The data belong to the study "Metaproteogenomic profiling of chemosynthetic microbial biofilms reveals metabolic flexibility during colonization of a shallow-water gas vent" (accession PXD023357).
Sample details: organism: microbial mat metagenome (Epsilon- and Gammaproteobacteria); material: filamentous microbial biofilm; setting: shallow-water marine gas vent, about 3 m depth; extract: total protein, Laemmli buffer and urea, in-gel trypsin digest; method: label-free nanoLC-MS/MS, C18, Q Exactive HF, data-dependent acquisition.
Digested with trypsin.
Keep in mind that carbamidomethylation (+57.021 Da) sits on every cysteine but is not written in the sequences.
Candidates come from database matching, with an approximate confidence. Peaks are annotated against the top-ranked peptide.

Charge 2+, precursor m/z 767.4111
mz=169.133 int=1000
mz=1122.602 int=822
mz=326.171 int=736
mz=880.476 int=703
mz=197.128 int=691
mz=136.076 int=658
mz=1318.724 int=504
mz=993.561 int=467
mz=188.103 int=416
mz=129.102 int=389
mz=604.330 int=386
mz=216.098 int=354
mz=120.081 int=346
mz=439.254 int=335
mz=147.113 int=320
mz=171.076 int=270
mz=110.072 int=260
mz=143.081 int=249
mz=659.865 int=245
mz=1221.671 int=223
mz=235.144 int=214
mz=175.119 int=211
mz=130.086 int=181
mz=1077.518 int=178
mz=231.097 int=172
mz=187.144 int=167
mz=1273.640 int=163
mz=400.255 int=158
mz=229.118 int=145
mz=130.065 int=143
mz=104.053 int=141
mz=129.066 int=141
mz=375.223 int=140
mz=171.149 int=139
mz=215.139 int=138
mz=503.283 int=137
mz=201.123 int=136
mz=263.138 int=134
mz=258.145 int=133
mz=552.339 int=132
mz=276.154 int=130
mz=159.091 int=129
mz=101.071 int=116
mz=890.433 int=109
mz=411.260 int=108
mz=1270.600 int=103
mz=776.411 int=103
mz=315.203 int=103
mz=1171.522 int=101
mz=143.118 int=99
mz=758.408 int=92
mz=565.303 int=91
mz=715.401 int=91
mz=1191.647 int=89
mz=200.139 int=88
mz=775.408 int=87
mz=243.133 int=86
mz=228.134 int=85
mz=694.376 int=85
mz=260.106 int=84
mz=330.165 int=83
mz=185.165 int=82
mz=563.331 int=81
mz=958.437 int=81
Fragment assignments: 101.071 [imm. Q], 129.102 [y1-H2O], 130.086 [y1-NH3], 136.076 [imm. Y], 147.113 [y1], 188.103 [a2], 216.098 [b2], 258.145 [y2-H2O], 276.154 [y2], 326.171 [int. PVE], 375.223 [y3], 439.254 [int. PVEI], 503.283 [y4], 552.339 [int. PVEIL], 604.330 [y5], 659.865 [y11²⁺], 715.401 [int. PVEILY], 758.408 [precursor-H2O²⁺], 880.476 [y7], 993.561 [y8], 1122.602 [y9], 1221.671 [y10], 1318.724 [y11]
Possible sequences:
- NTPVEILYTQVEK - 99%
Elemental formula: C69H112N16O23
Precursor error: -0.6 ppm
Intensity explained: 52%
Backbone bonds with an ion: 10 of 12
Residues the ladder does not order: N1-T2, L7-Y8